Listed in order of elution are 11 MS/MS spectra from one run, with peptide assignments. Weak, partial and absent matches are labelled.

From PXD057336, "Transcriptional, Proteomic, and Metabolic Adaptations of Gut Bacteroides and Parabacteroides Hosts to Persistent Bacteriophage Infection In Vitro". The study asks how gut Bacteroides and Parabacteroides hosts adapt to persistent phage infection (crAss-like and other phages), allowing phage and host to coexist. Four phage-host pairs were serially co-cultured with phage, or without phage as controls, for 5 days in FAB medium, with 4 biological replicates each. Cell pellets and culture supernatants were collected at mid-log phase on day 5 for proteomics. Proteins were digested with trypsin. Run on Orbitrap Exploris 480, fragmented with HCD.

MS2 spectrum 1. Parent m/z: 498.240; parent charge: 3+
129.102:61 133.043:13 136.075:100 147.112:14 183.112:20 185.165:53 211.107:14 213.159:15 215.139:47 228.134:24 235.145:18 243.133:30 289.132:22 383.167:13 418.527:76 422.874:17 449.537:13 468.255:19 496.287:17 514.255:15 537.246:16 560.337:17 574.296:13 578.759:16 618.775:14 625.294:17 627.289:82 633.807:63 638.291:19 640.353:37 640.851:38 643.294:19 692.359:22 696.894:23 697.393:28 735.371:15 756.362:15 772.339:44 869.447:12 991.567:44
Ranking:
#1 KLETGYYTTNM(ox)R [90%]
Matched peaks:
129.102 61 n/a
133.043 13 n/a
136.075 100 Imm-Y
147.112 14 n/a
183.112 20 n/a
185.165 53 n/a
211.107 14 n/a
213.159 15 n/a
215.139 47 n/a
228.134 24 n/a
235.145 18 n/a
243.133 30 n/a
289.132 22 n/a
383.167 13 n/a
418.527 76 n/a
422.874 17 n/a
449.537 13 n/a
468.255 19 n/a
496.287 17 n/a
514.255 15 n/a
537.246 16 y4
560.337 17 n/a
574.296 13 y5-CH4SO
578.759 16 n/a
618.775 14 n/a
625.294 17 n/a
627.289 82 n/a
633.807 63 n/a
638.291 19 y5
640.353 37 n/a
640.851 38 n/a
643.294 19 n/a
692.359 22 b6
696.894 23 n/a
697.393 28 n/a
735.371 15 n/a
756.362 15 n/a
772.339 44 n/a
869.447 12 n/a
991.567 44 n/a
Likely interfering peptide: IEPGNNVEEAHMR/3 at m/z 499.24, with 243.133 is b2, 514.255 is y4, 625.294 is b6, 643.294 is y5, 772.339 is y6

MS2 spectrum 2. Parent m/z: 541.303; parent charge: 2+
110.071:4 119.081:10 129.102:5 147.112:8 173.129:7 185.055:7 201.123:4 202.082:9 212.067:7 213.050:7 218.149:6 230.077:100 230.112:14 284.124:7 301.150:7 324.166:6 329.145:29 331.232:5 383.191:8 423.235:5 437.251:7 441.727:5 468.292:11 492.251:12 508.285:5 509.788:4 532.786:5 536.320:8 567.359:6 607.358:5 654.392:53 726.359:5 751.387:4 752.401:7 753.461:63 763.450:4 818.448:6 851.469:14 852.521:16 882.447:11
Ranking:
#1 DNVVSVHLAK [99%]
Matched peaks:
110.071 4 Imm-H
119.081 10 n/a
129.102 5 y1-H2O
147.112 8 y1
173.129 7 n/a
185.055 7 n/a
201.123 4 y2-NH3
202.082 9 a2
212.067 7 b2-H2O
213.050 7 b2-NH3
218.149 6 y2
230.077 100 b2
230.112 14 n/a
284.124 7 n/a
301.150 7 a3
324.166 6 int(SVH)
329.145 29 b3
331.232 5 y3
383.191 8 n/a
423.235 5 int(VSVH)
437.251 7 int(SVHL)
441.727 5 n/a
468.292 11 y4
492.251 12 n/a
508.285 5 n/a
509.788 4 n/a
532.786 5 precursor-NH3(2+)
536.320 8 n/a
567.359 6 y5
607.358 5 n/a
654.392 53 y6
726.359 5 n/a
751.387 4 n/a
752.401 7 n/a
753.461 63 y7
763.450 4 n/a
818.448 6 n/a
851.469 14 n/a
852.521 16 y8
882.447 11 n/a

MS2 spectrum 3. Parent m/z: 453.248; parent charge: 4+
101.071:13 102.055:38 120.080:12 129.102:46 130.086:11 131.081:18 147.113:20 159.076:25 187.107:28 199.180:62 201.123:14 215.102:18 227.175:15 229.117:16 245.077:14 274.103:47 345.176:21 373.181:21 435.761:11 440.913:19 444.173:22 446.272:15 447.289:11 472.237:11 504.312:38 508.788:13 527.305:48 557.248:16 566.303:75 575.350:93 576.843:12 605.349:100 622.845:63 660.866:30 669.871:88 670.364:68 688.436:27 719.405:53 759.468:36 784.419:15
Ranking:
#1 TGDVVEGVIRPPKEGEK [99%]
Matched peaks:
101.071 13 n/a
102.055 38 Imm-E
120.080 12 n/a
129.102 46 y1-H2O
130.086 11 y1-NH3
131.081 18 a2
147.113 20 y1
159.076 25 b2
187.107 28 n/a
199.180 62 n/a
201.123 14 n/a
215.102 18 n/a
227.175 15 n/a
229.117 16 n/a
245.077 14 n/a
274.103 47 b3
345.176 21 n/a
373.181 21 n/a
435.761 11 n/a
440.913 19 n/a
444.173 22 n/a
446.272 15 n/a
447.289 11 n/a
472.237 11 b5
504.312 38 n/a
508.788 13 n/a
527.305 48 y9(2+)
557.248 16 n/a
566.303 75 n/a
575.350 93 n/a
576.843 12 y10(2+)
605.349 100 y11(2+)
622.845 63 n/a
660.866 30 y12-H2O(2+)
669.871 88 y12(2+)
670.364 68 n/a
688.436 27 n/a
719.405 53 y13(2+)
759.468 36 n/a
784.419 15 y7
Likely interfering peptide: ILDEQAIAGATKK/3 at m/z 453.26, with 227.175 is b2, 447.289 is y4, 504.312 is y5, 575.350 is y6, 688.436 is y7, 759.468 is y8

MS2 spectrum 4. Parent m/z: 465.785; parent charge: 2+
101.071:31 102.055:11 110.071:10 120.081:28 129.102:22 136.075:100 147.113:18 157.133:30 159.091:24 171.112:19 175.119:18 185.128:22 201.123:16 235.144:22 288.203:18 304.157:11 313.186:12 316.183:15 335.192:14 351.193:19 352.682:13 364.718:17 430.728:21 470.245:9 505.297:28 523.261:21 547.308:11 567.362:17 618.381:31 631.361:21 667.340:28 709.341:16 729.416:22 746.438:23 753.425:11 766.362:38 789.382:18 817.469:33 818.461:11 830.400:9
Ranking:
#1 LAQLGLTSK [99%]
Matched peaks:
101.071 31 Imm-Q
102.055 11 n/a
110.071 10 n/a
120.081 28 n/a
129.102 22 y1-H2O
136.075 100 n/a
147.113 18 y1
157.133 30 a2
159.091 24 n/a
171.112 19 n/a
175.119 18 n/a
185.128 22 b2
201.123 16 n/a
235.144 22 n/a
288.203 18 n/a
304.157 11 n/a
313.186 12 b3
316.183 15 n/a
335.192 14 y3
351.193 19 n/a
352.682 13 n/a
364.718 17 y7-H2O(2+)
430.728 21 n/a
470.245 9 n/a
505.297 28 y5
523.261 21 n/a
547.308 11 n/a
567.362 17 n/a
618.381 31 y6
631.361 21 n/a
667.340 28 n/a
709.341 16 n/a
729.416 22 y7-NH3
746.438 23 y7
753.425 11 n/a
766.362 38 n/a
789.382 18 n/a
817.469 33 y8
818.461 11 n/a
830.400 9 n/a

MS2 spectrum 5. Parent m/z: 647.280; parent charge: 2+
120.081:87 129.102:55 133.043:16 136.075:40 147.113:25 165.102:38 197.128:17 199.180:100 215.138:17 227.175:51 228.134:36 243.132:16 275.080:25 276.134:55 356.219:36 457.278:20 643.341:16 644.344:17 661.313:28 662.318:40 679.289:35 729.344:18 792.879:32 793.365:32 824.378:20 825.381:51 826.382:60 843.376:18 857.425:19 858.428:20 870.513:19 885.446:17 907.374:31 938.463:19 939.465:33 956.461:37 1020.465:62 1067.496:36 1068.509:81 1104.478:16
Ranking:
#1 C(cam)NYFIDGYNK [60%]
Matched peaks:
120.081 87 Imm-F
129.102 55 y1-H2O
133.043 16 a1
136.075 40 Imm-Y
147.113 25 y1
165.102 38 n/a
197.128 17 n/a
199.180 100 n/a
215.138 17 n/a
227.175 51 n/a
228.134 36 n/a
243.132 16 n/a
275.080 25 b2
276.134 55 n/a
356.219 36 n/a
457.278 20 n/a
643.341 16 n/a
644.344 17 n/a
661.313 28 n/a
662.318 40 n/a
679.289 35 n/a
729.344 18 n/a
792.879 32 n/a
793.365 32 n/a
824.378 20 n/a
825.381 51 n/a
826.382 60 n/a
843.376 18 n/a
857.425 19 n/a
858.428 20 n/a
870.513 19 n/a
885.446 17 n/a
907.374 31 n/a
938.463 19 n/a
939.465 33 n/a
956.461 37 n/a
1020.465 62 n/a
1067.496 36 n/a
1068.509 81 n/a
1104.478 16 n/a

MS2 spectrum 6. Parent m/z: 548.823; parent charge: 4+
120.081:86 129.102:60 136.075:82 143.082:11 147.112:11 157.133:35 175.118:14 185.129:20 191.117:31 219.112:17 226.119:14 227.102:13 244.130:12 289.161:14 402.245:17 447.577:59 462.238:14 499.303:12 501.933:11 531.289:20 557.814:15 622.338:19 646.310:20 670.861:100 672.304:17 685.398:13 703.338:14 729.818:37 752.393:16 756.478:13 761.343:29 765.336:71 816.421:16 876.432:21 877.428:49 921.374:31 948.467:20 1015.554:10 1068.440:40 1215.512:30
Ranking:
#1 KAPGVIFRQPVNQPLQTGLK as its M+1 isotope [40%]
#2 KAPGVIFRQPVNEPLQTGIK [15%]
Matched peaks for the first candidate:
120.081 86 Imm-F
129.102 60 y1-H2O
136.075 82 n/a
143.082 11 n/a
147.112 11 y1
157.133 35 n/a
175.118 14 n/a
185.129 20 n/a
191.117 31 n/a
219.112 17 n/a
226.119 14 n/a
227.102 13 n/a
244.130 12 n/a
289.161 14 n/a
402.245 17 n/a
447.577 59 n/a
462.238 14 n/a
499.303 12 b9(2+)
501.933 11 n/a
531.289 20 n/a
557.814 15 n/a
622.338 19 n/a
646.310 20 n/a
670.861 100 n/a
672.304 17 n/a
685.398 13 n/a
703.338 14 n/a
729.818 37 n/a
752.393 16 n/a
756.478 13 n/a
761.343 29 n/a
765.336 71 n/a
816.421 16 n/a
876.432 21 n/a
877.428 49 n/a
921.374 31 n/a
948.467 20 n/a
1015.554 10 n/a
1068.440 40 n/a
1215.512 30 n/a
Likely interfering peptide: IADKFFC(cam)DDEINR/3 at m/z 548.26, with 175.118 is y1, 185.129 is b2, 289.161 is y2, 402.245 is y3, 531.289 is y4, 761.343 is y6, 921.374 is y7, 1068.440 is y8, 1215.512 is y9

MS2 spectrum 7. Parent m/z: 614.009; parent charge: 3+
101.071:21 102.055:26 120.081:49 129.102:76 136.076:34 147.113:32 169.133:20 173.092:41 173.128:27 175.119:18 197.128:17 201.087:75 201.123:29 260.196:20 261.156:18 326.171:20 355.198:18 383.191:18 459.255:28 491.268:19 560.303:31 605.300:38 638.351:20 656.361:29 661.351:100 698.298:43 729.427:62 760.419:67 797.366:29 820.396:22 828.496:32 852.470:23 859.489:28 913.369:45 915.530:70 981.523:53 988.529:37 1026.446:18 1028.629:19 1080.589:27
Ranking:
#1 LKDTPTPVEVVTANDIK [99%]
Matched peaks:
101.071 21 n/a
102.055 26 Imm-E
120.081 49 n/a
129.102 76 y1-H2O
136.076 34 n/a
147.113 32 y1
169.133 20 n/a
173.092 41 n/a
173.128 27 n/a
175.119 18 n/a
197.128 17 n/a
201.087 75 n/a
201.123 29 n/a
260.196 20 y2
261.156 18 n/a
326.171 20 int(PVE)
355.198 18 n/a
383.191 18 n/a
459.255 28 n/a
491.268 19 b9(2+)
560.303 31 y5
605.300 38 n/a
638.351 20 b6-H2O
656.361 29 b6
661.351 100 y6
698.298 43 n/a
729.427 62 n/a
760.419 67 y7
797.366 29 n/a
820.396 22 n/a
828.496 32 n/a
852.470 23 n/a
859.489 28 y8
913.369 45 n/a
915.530 70 n/a
981.523 53 b9
988.529 37 y9
1026.446 18 n/a
1028.629 19 n/a
1080.589 27 b10

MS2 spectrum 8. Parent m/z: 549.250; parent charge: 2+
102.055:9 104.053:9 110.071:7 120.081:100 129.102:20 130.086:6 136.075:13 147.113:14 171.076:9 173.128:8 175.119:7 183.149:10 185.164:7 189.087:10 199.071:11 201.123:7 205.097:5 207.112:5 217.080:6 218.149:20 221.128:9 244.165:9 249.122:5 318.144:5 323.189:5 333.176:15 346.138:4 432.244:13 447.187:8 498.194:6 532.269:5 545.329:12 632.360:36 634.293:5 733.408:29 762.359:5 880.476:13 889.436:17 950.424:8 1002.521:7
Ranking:
#1 FGMQMQMPK [99%]
Matched peaks:
102.055 9 n/a
104.053 9 Imm-M
110.071 7 n/a
120.081 100 Imm-F
129.102 20 y1-H2O
130.086 6 y1-NH3
136.075 13 n/a
147.113 14 y1
171.076 9 n/a
173.128 8 n/a
175.119 7 n/a
183.149 10 n/a
185.164 7 n/a
189.087 10 n/a
199.071 11 n/a
201.123 7 n/a
205.097 5 b2
207.112 5 n/a
217.080 6 n/a
218.149 20 n/a
221.128 9 n/a
244.165 9 y2
249.122 5 n/a
318.144 5 n/a
323.189 5 n/a
333.176 15 n/a
346.138 4 n/a
432.244 13 n/a
447.187 8 n/a
498.194 6 n/a
532.269 5 n/a
545.329 12 n/a
632.360 36 n/a
634.293 5 n/a
733.408 29 n/a
762.359 5 y6
880.476 13 n/a
889.436 17 n/a
950.424 8 y8
1002.521 7 n/a
Likely interfering peptide: ESFTSLVDAK/2 at m/z 548.78, with 217.080 is b2, 218.149 is y2, 333.176 is y3, 432.244 is y4, 545.329 is y5, 632.360 is y6, 733.408 is y7, 880.476 is y8

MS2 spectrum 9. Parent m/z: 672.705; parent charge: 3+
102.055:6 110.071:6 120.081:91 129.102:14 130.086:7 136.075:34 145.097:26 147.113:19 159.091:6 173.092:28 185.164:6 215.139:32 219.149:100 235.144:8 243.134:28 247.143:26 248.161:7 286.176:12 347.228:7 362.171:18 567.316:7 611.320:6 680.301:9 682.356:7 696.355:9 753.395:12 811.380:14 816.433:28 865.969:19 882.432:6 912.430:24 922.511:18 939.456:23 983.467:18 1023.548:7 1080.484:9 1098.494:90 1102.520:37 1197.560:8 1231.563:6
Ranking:
#1 TALVSVYHKEGLDEIITK [90%]
Matched peaks:
102.055 6 Imm-E
110.071 6 Imm-H
120.081 91 n/a
129.102 14 y1-H2O
130.086 7 y1-NH3
136.075 34 Imm-Y
145.097 26 a2
147.113 19 y1
159.091 6 n/a
173.092 28 b2
185.164 6 n/a
215.139 32 n/a
219.149 100 n/a
235.144 8 n/a
243.134 28 n/a
247.143 26 n/a
248.161 7 y2
286.176 12 b3
347.228 7 n/a
362.171 18 n/a
567.316 7 n/a
611.320 6 n/a
680.301 9 n/a
682.356 7 n/a
696.355 9 n/a
753.395 12 n/a
811.380 14 n/a
816.433 28 y14(2+)
865.969 19 y15(2+)
882.432 6 n/a
912.430 24 n/a
922.511 18 y16(2+)
939.456 23 n/a
983.467 18 n/a
1023.548 7 n/a
1080.484 9 n/a
1098.494 90 n/a
1102.520 37 n/a
1197.560 8 n/a
1231.563 6 n/a
Likely interfering peptide: IEYGEAAFYGPK/2 at m/z 672.83, with 243.134 is b2, 611.320 is y5, 682.356 is y6, 753.395 is y7, 882.432 is y8, 939.456 is y9, 1102.520 is y10, 1231.563 is y11

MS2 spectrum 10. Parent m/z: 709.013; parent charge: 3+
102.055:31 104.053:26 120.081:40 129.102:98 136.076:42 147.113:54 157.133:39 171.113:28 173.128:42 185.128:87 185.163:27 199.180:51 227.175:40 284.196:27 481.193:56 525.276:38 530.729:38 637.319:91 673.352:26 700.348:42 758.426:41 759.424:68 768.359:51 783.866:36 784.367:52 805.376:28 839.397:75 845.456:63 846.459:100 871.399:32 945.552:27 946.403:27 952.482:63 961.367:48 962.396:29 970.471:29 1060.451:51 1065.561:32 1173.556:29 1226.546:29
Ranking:
#1 FAHM(ox)NSQEVIIAMPEYTK [90%]
Matched peaks:
102.055 31 Imm-E
104.053 26 Imm-M
120.081 40 Imm-F
129.102 98 y1-H2O
136.076 42 Imm-Y
147.113 54 y1
157.133 39 int(IA-CO)
171.113 28 n/a
173.128 42 n/a
185.128 87 int(IA)
185.163 27 n/a
199.180 51 int(II-CO)
227.175 40 int(II)
284.196 27 n/a
481.193 56 b8(2+)
525.276 38 n/a
530.729 38 b9(2+)
637.319 91 y5
673.352 26 n/a
700.348 42 n/a
758.426 41 n/a
759.424 68 n/a
768.359 51 y6
783.866 36 n/a
784.367 52 b14-H2O(2+)
805.376 28 n/a
839.397 75 y7
845.456 63 n/a
846.459 100 n/a
871.399 32 n/a
945.552 27 n/a
946.403 27 n/a
952.482 63 y8
961.367 48 n/a
962.396 29 n/a
970.471 29 n/a
1060.451 51 b9
1065.561 32 y9
1173.556 29 n/a
1226.546 29 n/a

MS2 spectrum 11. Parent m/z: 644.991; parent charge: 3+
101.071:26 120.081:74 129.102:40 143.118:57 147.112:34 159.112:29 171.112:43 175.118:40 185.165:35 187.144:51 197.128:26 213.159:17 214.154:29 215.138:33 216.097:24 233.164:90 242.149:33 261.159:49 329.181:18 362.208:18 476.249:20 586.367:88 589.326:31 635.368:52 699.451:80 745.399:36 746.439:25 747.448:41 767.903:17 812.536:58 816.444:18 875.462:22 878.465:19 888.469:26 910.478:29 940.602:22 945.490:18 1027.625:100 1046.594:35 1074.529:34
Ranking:
#1 AVAAAVAEM(ox)SQDAIAELEK [90%]
Matched peaks:
101.071 26 Imm-Q
120.081 74 n/a
129.102 40 y1-H2O
143.118 57 a2
147.112 34 y1
159.112 29 n/a
171.112 43 b2
175.118 40 n/a
185.165 35 n/a
187.144 51 n/a
197.128 26 n/a
213.159 17 n/a
214.154 29 a3
215.138 33 n/a
216.097 24 n/a
233.164 90 n/a
242.149 33 b3
261.159 49 n/a
329.181 18 n/a
362.208 18 n/a
476.249 20 n/a
586.367 88 n/a
589.326 31 n/a
635.368 52 n/a
699.451 80 n/a
745.399 36 n/a
746.439 25 n/a
747.448 41 n/a
767.903 17 n/a
812.536 58 n/a
816.444 18 n/a
875.462 22 n/a
878.465 19 n/a
888.469 26 y8
910.478 29 n/a
940.602 22 n/a
945.490 18 n/a
1027.625 100 n/a
1046.594 35 n/a
1074.529 34 n/a
Likely interfering peptide: IFSQLIGQLIR/2 at m/z 644.40, with 175.118 is y1, 261.159 is b2, 476.249 is b4, 586.367 is y5, 699.451 is y6, 812.536 is y7, 1027.625 is y9